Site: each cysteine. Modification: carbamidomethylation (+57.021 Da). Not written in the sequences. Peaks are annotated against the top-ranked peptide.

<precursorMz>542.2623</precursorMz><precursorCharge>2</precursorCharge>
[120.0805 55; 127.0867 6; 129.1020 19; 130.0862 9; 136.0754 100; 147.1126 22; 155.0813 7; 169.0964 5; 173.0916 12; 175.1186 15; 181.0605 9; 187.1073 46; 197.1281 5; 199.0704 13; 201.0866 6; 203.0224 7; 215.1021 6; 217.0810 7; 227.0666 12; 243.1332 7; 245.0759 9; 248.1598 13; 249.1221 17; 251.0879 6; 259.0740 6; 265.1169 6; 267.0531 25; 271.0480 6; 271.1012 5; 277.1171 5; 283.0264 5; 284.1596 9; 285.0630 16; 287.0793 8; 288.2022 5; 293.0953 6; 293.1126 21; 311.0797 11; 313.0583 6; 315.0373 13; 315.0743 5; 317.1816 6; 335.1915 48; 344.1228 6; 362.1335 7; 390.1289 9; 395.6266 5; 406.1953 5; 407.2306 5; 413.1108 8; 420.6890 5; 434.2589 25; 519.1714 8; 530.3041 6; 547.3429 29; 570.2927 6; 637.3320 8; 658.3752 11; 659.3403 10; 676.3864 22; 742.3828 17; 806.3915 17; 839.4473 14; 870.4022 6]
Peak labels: 147.1126 y1 +K | 248.1598 y2 +T | 335.1915 y3 +S | 434.2589 y4 +V | 547.3429 y5 +L | 676.3864 y6 +E | 839.4473 y7 +Y | 245.0759 b2 +ED | 129.1020 y1-H2O | 130.0862 y1-NH3 | 317.1816 y3-H2O | 658.3752 y6-H2O | 227.0666 b2-H2O | 390.1289 b3-H2O | 519.1714 b4-H2O | 217.0810 a2 | 169.0964 internal-VS-H2O | 187.1073 internal-VS | 243.1332 internal-EL | 265.1169 internal-YE-CO | 293.1126 internal-YE | 406.1953 internal-YEL | 136.0754 immonium Y
Putative IDs: {"EDYELVSTK": "high"}
Monoisotopic mass: 1082.5132 Da
Share of listed intensity explained: 53%
Backbone bonds with an ion: 7 of 8
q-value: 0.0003
Source protein: Receptor-interacting serine/threonine-protein kinase 2 (RIPK2, O43353)
Protein's organism: Homo sapiens
Order taken from the database: E1-D2

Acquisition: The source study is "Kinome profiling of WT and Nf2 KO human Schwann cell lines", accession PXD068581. Sampled organism(s): Homo sapiens. The sample: strain: hTERT ipn02.3 2lambda Schwann cell line; material: cultured Schwann cells; genotype: NF2 knockout; clone: NF2 knockout clone 3; medium: DMEM with 10% fetal bovine serum; extract: multiplexed kinase inhibitor bead (MIB) enrichment. Digestion enzyme: trypsin. Precursors were fragmented using HCD; instrument: Q Exactive HF.